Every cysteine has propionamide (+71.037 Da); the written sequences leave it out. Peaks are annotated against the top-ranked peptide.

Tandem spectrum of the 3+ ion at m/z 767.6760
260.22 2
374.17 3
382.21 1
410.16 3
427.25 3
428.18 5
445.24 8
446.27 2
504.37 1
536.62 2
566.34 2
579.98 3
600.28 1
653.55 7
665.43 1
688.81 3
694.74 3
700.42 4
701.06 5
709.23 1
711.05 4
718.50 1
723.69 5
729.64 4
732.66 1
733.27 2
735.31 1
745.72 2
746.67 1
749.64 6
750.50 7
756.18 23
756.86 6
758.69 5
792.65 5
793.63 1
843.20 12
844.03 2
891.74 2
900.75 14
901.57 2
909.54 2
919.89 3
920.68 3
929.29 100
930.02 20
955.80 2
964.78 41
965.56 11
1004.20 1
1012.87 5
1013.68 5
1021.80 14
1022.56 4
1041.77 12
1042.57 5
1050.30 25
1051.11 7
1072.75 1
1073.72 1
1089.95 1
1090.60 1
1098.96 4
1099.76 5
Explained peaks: [(579.98, "y10++"), (653.55, "y11++ +F"), (711.05, "y12++ +D"), (792.65, "y13++ +Y"), (843.20, "y14++ +T"), (900.75, "y15++ +D"), (929.29, "y16++ +G"), (964.78, "y17++ +A"), (1050.30, "y19++ +GN"), (374.17, "b4+"), (445.24, "b5+ +A"), (427.25, "b5-H2O+"), (428.18, "b5-NH3+"), (1021.80, "y18++ or b19++"), (446.27, "b5+ 13C")]
ID: DSGNAGDTYDFSPLKNDEDIK
Certainty: near certain, 99%
Next best: nothing close
Modified residues: none | Formula: C97H145N25O40 | Intensity explained: 56% | Source protein: Alpha-mannosidase (CD630_30120, Q184K1) | Residues: 515-535 | Residues whose order the peaks leave open: D1-S2, G3-N4, S12-K21

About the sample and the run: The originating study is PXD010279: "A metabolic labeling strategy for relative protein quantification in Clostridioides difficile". The biological material was derived from Clostridioides difficile 630. Cytosolic protein from sonicated cells, 14N sample mixed 1:1 with 15N heavy standard, SDS-PAGE with 10 gel slices, in-gel trypsin digestion, iRT peptides; nanoLC C18 80 min gradient, LTQ Orbitrap Velos Pro, top-20 DDA. Sample details: strain: 630Δerm; material: cells; extract: cytosolic protein fraction; medium: brain heart infusion (BHI) complex medium; time: late exponential phase; internal standard: 15N-labelled cells grown on 15N-CDCM. Protein digestion was performed with trypsin. Fragmentation was carried out by CID, with LTQ Orbitrap Velos as the instrument. Fragments were measured at unit resolution, so match them within 0.5 m/z.